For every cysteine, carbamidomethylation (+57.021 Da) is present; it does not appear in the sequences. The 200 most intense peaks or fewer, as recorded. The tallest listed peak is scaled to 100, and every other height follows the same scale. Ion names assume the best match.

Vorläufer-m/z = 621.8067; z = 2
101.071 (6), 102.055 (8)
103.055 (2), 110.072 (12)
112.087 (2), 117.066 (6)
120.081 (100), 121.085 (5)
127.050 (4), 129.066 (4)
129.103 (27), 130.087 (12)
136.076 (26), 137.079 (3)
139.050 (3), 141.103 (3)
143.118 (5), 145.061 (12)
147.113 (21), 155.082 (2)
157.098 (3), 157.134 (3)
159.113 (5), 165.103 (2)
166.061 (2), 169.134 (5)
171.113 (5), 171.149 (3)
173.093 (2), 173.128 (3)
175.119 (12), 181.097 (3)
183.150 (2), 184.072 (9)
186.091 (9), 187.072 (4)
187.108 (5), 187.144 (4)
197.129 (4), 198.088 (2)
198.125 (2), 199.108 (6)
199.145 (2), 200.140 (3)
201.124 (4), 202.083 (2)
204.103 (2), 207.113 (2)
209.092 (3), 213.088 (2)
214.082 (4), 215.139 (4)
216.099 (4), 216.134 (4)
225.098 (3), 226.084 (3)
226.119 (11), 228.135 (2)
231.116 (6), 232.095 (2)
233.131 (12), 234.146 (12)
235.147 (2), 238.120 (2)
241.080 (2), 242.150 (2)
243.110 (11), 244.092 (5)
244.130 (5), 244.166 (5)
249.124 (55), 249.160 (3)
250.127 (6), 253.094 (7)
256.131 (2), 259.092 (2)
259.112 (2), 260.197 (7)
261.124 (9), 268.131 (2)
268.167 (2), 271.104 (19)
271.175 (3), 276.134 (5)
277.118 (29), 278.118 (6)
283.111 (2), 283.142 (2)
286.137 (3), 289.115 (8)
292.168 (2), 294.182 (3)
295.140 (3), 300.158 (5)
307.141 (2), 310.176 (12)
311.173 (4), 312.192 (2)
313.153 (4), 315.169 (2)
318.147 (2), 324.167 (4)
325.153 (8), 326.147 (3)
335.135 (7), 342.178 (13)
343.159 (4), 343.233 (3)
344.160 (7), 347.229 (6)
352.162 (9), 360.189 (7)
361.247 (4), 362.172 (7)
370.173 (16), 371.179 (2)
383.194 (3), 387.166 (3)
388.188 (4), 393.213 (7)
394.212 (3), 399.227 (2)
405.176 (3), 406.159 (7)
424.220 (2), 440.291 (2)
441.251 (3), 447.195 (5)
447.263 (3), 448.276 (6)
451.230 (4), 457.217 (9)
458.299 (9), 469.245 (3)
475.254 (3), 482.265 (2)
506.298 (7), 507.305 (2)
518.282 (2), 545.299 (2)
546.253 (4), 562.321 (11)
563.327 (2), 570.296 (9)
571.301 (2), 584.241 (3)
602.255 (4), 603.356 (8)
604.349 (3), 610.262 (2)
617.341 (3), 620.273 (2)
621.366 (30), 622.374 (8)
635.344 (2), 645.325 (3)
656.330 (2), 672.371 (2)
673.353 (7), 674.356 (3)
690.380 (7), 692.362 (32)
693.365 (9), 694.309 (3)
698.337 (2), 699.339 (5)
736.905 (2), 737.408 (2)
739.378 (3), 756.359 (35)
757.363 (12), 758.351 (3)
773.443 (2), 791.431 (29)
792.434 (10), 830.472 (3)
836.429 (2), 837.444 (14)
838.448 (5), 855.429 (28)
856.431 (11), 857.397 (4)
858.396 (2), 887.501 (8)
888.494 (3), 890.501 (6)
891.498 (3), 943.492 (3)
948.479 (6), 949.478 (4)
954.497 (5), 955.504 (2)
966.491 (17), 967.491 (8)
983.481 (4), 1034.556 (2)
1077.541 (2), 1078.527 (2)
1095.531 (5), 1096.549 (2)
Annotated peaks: y_1 at 147.113, y_2 at 310.176, y_3 at 457.217, y_4 at 570.296, y_5 at 699.339, y_6 at 756.359, y_7 at 855.429, y_8 at 954.497, b_2 at 145.061, b_3 at 202.083, b_4 at 289.115, y_1-H2O at 129.103, y_1-NH3 at 130.087, y_2-H2O at 292.168, y_3-CH4SO at 393.213, y_4-CH4SO at 506.298, y_5-CH4SO at 635.344, y_6-CH4SO at 692.362, y_7-CH4SO at 791.431, y_8-CH4SO at 890.501, y_10-CH4SO at 1034.556, b_2-H2O at 127.050, b_3-H2O at 184.072, b_4-H2O at 271.104, b_5-H2O at 370.173, b_6-H2O at 469.245, a_2 at 117.066, internal SGS-H2O at 214.082, internal GSV-H2O at 226.119, internal SGS at 232.095, internal GSV at 244.130, internal VGE-H2O at 268.131, internal VGE at 286.137, internal GEL at 300.158, internal VGEL at 399.227, internal GELM[+15.9949] at 447.195, imm E at 102.055, imm Y at 136.076, imm Y iso1 at 137.079, b_5-H2O iso1 at 371.179, y_4-CH4SO iso1 at 507.305, y_4 iso1 at 571.301, y_6-CH4SO iso1 at 693.365, y_6 iso1 at 757.363, y_7-CH4SO iso1 at 792.434, y_7 iso1 at 856.431, y_8-CH4SO iso1 at 891.498, y_8 iso1 at 955.504
Candidate: GSGSVVGELM[+15.9949]YK 99%
Modifications: oxidation on M10; Calculated monoisotopic mass: 1241.5962 Da; Share of listed intensity explained: 35%; Backbone bonds with an ion: 10 of 11; Species: Homo sapiens
Probably mixed in: FEEFQNTLSK [z=2] - y_2 at 234.146, b_2 at 277.118, y_3 at 347.229, b_3 at 406.159, y_4 at 448.276, y_5 at 562.321, y_6 at 690.380, y_7 at 837.444, y_8 at 966.491, y_9 at 1095.531

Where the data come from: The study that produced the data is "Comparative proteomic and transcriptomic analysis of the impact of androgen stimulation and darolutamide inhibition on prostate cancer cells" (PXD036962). Sampled organism(s): Homo sapiens. Sample conditions: strain: VCaP; material: prostate cancer cell line. Protease: trypsin. The instrument was Q Exactive Plus, and the fragmentation method was HCD.